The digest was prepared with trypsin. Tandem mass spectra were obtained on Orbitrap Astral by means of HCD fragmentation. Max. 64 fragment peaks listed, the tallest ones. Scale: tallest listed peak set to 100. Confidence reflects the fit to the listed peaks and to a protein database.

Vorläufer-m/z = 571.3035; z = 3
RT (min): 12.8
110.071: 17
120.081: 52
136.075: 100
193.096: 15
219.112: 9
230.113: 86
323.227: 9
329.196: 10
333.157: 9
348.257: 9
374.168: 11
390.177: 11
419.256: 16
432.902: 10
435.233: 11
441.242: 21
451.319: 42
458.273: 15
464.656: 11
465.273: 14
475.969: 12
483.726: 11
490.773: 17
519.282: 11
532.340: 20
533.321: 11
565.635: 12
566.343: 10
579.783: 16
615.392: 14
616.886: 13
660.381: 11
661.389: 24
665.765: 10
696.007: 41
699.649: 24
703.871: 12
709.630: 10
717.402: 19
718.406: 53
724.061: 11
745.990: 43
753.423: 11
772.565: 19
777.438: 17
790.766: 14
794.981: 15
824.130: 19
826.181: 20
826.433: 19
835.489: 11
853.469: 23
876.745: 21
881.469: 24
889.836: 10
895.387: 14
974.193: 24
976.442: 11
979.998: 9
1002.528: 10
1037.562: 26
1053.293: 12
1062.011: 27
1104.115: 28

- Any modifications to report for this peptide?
  Yes. The peptide carries the following: a TMTpro tag on the N-terminus.

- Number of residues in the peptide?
  13 residues in total.

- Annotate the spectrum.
  136.075 = imm. Y | 230.113 = y2 | 718.406 = b4 | 120.081 = imm. F | 1037.562 = b7 | 661.389 = b3 | 881.469 = b5 | 853.469 = a5 | 532.340 = b2 | 419.256 = b1 | 565.635 = precursor-NH3 3+ | 390.177 = internal-GFAN | 333.157 = internal-FAN

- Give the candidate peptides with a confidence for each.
  [+304.2071]-NLEGYVGFANLPN
Posterior probability: 99%

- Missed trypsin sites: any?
  Missed sites: 0.

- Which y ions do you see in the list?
  y2.

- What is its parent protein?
  Septin-7 (SEPTIN7, Q16181), residues 26 to 38.

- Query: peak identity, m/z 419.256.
  The ion b1 gives the peak at m/z 419.256; it corresponds to the first residue (N), charge 1+.